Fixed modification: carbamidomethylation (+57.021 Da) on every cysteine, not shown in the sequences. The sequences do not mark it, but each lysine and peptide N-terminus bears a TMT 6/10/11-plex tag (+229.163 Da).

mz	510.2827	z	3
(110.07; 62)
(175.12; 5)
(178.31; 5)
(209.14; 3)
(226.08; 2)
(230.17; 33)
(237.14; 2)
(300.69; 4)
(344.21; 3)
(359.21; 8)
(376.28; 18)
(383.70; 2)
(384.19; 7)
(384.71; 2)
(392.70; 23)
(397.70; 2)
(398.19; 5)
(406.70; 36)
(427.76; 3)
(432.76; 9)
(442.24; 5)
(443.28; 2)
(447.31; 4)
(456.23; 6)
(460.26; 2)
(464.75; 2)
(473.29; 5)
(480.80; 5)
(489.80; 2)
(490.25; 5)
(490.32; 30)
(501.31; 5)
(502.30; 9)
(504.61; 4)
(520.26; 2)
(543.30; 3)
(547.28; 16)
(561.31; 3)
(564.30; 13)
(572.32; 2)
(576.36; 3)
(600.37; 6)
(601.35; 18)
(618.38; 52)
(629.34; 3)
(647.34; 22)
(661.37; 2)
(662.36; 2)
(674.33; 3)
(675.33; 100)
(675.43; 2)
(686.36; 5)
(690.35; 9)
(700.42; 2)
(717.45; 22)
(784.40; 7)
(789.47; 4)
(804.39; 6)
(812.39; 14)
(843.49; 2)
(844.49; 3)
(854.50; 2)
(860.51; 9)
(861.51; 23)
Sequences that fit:
1) EMGQHVQNK (0.99)
Formula: C59[13C]8H111N17[15N]2O19S
Theoretical neutral mass: 1527.8233 Da
Precursor mass error: +1.9 ppm
Bond coverage: 8 of 8
Protein: Oleosin 21.2 kDa (At5g40420, Q39165)
Protein positions: 162-170
Protein's organism: Arabidopsis thaliana
Order taken from the database: none
Identified fragments:
376.28	y1+
490.32	y2+
618.38	y3+
717.45	y4+
854.50	y5+
427.76	y5++
359.21	b1+
490.25	b2+
547.28	b3+
675.33	b4+
812.39	b5+
406.70	b5++
456.23	b6++
520.26	b7++
473.29	y2-NH3+
600.37	y3-H2O+
601.35	y3-NH3+
700.42	y4-NH3+
397.70	b5-H2O++
398.19	b5-NH3++
647.34	a4+
784.40	a5+
504.61	p-NH3+++
209.14	int(HV-CO)
237.14	int(HV)
110.07	H immonium
230.17	whole tag

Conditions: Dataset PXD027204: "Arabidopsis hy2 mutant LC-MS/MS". The biological source of the sample is Arabidopsis thaliana. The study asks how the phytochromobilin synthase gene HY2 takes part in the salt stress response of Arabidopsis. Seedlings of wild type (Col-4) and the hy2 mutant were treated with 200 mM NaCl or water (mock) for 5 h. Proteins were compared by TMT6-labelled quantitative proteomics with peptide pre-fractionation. The sample: strain: Col-4; material: seedlings; genotype: wild type; medium: half-strength Murashige and Skoog, 1% sucrose, agar; fraction: 5. The digest was prepared with trypsin. The mass spectrometer used was Orbitrap Fusion Lumos, with HCD as the fragmentation method.